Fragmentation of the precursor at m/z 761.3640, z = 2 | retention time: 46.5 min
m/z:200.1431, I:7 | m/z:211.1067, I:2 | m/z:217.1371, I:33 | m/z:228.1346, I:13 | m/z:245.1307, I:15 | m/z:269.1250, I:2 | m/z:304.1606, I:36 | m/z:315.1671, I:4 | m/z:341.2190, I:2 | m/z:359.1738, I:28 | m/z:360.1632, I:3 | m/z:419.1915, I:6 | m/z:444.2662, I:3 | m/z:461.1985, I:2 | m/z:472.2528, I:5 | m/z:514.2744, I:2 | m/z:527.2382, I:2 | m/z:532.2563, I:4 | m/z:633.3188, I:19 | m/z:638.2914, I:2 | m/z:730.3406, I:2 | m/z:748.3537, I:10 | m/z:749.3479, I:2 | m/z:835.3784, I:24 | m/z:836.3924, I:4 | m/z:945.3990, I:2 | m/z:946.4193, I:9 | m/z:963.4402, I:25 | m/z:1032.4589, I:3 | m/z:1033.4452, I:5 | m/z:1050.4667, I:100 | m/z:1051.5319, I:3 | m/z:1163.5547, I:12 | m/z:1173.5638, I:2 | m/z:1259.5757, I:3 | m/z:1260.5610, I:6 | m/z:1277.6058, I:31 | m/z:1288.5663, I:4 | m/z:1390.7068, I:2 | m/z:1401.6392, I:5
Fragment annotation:
304.16: y2 +ER
419.19: y3 +D
633.32: y5 +TI
748.35: y6 +D
835.38: y7 +S
963.44: y8 +Q
1050.47: y9 +S
1163.55: y10 +L
1277.61: y11 +N
1390.71: y12 +I
245.13: b2 +MI
359.17: b3 +N
472.25: b4 +L
730.34: y6-H2O
946.42: y8-NH3
1032.46: y9-H2O
1033.45: y9-NH3
1259.58: y11-H2O
1260.56: y11-NH3
217.14: a2
444.27: a4
228.13: internal IN
315.17: internal NLS
341.22: internal INL
Best candidate: MINLSQSDTIDER
Confidence: firm
Close rivals: n/a
PTMs: none
Chemical formula: C61H104N18O25S
Calculated monoisotopic mass: 1520.7141 Da
Error: -0.4 ppm
Explained intensity: 89%
Backbone bonds with an ion: 10 of 12
Observed mass: 1520.713 Da
Stretches of unproven order: T9-I10, E12-R13

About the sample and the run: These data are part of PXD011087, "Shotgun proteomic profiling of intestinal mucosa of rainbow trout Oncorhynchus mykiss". Organism(s): Oncorhynchus mykiss. Sample conditions: material: posterior intestinal mucosa; treatment: Yersinia ruckeri biotype 1 (CSF007-82) bath exposure; time: 3 days post exposure; extract: FASP tryptic digest. The peptides result from digestion with trypsin. Source instrument: TripleTOF 5600.